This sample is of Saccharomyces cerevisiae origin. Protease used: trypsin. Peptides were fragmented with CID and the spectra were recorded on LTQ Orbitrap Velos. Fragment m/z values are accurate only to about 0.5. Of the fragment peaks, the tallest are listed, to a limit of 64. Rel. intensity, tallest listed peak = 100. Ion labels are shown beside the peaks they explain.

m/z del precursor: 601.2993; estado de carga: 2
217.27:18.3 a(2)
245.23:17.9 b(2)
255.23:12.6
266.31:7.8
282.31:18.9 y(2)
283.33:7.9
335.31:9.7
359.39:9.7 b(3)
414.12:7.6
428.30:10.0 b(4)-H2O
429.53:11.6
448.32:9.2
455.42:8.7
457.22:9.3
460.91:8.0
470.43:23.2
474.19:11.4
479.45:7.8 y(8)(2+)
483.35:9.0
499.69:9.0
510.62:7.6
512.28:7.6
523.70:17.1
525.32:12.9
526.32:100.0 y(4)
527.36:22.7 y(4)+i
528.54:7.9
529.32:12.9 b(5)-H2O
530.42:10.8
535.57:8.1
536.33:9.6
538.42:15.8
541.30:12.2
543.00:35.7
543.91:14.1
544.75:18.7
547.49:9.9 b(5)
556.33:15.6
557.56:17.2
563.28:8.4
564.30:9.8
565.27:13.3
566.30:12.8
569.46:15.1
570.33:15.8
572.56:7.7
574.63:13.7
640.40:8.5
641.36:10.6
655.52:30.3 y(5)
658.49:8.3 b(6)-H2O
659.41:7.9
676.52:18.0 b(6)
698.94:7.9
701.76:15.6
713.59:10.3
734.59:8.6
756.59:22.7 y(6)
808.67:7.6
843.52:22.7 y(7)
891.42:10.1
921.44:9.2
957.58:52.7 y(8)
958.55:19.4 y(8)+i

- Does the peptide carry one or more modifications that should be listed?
  Yes, as follows: a heavy SILAC label on R10.

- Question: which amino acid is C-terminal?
  R, arginine.

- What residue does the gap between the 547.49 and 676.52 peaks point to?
  The gap comes to 129.03. The residue that fits is glutamate (E), residue mass 129.04.

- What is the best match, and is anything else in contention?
  LMNSTEPFPR[Label:13C(6)15N(4)]
Match probability: 0.99